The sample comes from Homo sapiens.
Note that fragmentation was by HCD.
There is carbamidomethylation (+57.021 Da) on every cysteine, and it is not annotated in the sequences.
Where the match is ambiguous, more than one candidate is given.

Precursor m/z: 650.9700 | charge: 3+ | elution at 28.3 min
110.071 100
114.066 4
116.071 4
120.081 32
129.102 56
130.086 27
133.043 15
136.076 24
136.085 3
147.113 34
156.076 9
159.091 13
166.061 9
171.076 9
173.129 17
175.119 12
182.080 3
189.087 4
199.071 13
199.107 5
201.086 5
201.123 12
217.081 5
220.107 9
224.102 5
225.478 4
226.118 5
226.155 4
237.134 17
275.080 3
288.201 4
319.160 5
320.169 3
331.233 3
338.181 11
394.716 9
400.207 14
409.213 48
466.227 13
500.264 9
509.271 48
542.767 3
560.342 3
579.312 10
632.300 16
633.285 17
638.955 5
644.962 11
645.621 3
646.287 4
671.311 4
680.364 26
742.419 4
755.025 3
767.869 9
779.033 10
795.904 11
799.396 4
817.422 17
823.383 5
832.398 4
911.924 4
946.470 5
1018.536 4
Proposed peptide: ESAENCDKSLHTLFGDK
Posterior probability: 99%
Chemical formula: C81H127N23O31S
Ion assignments:
imm(H)	110.071
imm(F)	120.081
y1-18	129.102
y1-17	130.086
imm(C(cam))	133.043
y1	147.113
internal SL-28	173.129
a2	189.087
b2-18	199.071
internal AE	201.086
internal SL	201.123
b2	217.081
internal NC	275.080
y3	319.160
internal SLH-18	320.169
internal SLH	338.181
y7-18(2+)	400.207
y7(2+)	409.213
y4	466.227
y9-18(2+)	500.264
y9(2+)	509.271
y5	579.312
precursor-18(3+)	644.962
y6	680.364
y13(2+)	767.869
y7-18	799.396
y7	817.422
y14-18(2+)	823.383
y14(2+)	832.398